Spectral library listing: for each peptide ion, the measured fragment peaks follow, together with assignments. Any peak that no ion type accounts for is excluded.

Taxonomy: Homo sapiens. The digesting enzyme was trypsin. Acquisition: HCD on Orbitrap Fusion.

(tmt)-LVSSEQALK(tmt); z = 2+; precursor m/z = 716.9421
230.169; 100.00 cleaved tag
315.258; 24.49 a1
343.253; 48.26 b1
345.142; 1.93 internal SEQ
376.275; 41.90 y1
414.325; 7.09 a2
442.321; 24.17 b2
489.357; 17.55 y2
501.361; 2.18 a3
529.354; 10.42 b3
560.395; 16.69 y3
598.371; 3.02 b4-H2O
616.384; 5.68 b4
670.441; 2.11 y4-H2O
671.430; 3.20 y4-NH3
688.459; 10.21 y4
707.930; 5.55 prec-H2O^2+
708.430; 5.89 prec-NH3^2+
745.428; 16.73 b5
799.488; 1.66 y5-H2O
817.497; 6.05 y5
845.494; 6.66 a6
873.485; 20.68 b6
904.528; 9.61 y6
944.524; 23.38 b7
973.549; 1.83 y7-H2O
974.532; 2.21 y7-NH3
991.562; 25.99 y7
1057.607; 13.66 b8
1090.626; 19.98 y8
Certainty: near certain, 99%